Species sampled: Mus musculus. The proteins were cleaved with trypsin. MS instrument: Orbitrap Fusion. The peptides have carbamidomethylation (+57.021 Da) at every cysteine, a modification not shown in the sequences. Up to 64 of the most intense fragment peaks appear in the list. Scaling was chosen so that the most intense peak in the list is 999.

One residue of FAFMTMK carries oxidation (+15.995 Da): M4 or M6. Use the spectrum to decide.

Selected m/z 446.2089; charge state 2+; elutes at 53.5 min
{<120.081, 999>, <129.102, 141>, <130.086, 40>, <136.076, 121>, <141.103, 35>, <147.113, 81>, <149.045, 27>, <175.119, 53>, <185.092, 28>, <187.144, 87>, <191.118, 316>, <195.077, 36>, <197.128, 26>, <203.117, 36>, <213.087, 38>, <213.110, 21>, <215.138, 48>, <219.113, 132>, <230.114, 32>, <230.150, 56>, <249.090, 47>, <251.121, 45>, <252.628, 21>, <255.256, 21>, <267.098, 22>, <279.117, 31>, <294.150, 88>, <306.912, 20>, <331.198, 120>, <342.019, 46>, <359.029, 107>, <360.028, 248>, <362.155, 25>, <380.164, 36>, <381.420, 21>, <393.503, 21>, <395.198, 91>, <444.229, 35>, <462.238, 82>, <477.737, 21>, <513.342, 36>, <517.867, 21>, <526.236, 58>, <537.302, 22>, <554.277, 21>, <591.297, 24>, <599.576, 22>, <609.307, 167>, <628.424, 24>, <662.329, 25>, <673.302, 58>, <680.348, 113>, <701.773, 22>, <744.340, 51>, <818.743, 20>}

The site is M6, and the peptide is written FAFMTM(ox)K. Putting the modification on M6 matches y2 at 294.150 and y3 at 395.198; putting it on M4 does not.

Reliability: 0.99
Ions assigned: 120.081 = Imm-F; 129.102 = y1-H2O; 130.086 = y1-NH3; 147.113 = y1; 191.118 = a2; 219.113 = b2; 230.150 = y2-CH4SO; 249.090 = TM(ox) internal; 251.121 = FM-CO internal; 279.117 = FM internal; 294.150 = y2; 331.198 = y3-CH4SO; 362.155 = FMT-H2O internal; 380.164 = FMT internal; 395.198 = y3; 462.238 = y4-CH4SO; 526.236 = y4; 609.307 = y5-CH4SO; 673.302 = y5; 680.348 = y6-CH4SO; 744.340 = y6